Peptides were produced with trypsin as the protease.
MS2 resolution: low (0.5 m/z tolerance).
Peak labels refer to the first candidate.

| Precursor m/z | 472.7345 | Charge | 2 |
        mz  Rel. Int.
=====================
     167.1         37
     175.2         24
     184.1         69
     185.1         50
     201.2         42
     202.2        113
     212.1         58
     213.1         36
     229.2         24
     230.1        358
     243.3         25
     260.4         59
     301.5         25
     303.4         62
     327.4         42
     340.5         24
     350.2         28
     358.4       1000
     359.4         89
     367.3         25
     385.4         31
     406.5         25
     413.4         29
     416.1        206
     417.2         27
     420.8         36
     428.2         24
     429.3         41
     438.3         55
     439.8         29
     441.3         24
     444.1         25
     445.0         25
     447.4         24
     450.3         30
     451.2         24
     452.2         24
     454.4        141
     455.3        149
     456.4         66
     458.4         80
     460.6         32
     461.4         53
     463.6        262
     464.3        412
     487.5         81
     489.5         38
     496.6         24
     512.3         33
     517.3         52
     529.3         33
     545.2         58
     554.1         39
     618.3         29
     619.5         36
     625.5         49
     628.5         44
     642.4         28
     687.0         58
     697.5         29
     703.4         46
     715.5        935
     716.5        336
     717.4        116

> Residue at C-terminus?
Arginine, R.

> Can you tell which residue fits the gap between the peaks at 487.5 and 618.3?
A difference of 130.8 is observed; it matches methionine (M), residue mass 131.0.

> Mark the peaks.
{"175.2": "y1", "303.4": "y2", "487.5": "y4", "618.3": "y5", "715.5": "y6", "358.4": "y6^2", "230.1": "b2", "327.4": "b3", "458.4": "b4", "529.3": "b5", "642.4": "b6", "212.1": "b2-H2O", "441.3": "b4-NH3", "512.3": "b5-NH3", "625.5": "b6-NH3", "202.2": "a2", "416.1": "y3 or y7^2", "463.6": "precursor-H2O^2", "716.5": "y6 M+1"}

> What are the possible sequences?
NDPMALQR
Reliability: 99%

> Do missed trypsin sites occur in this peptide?
Zero missed sites.

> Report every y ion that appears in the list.
y1, y2, y4, y5 and y6.

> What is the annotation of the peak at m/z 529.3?
You are looking at b5 at m/z 529.3, which corresponds to the first 5 residues (NDPMA), charge 1+.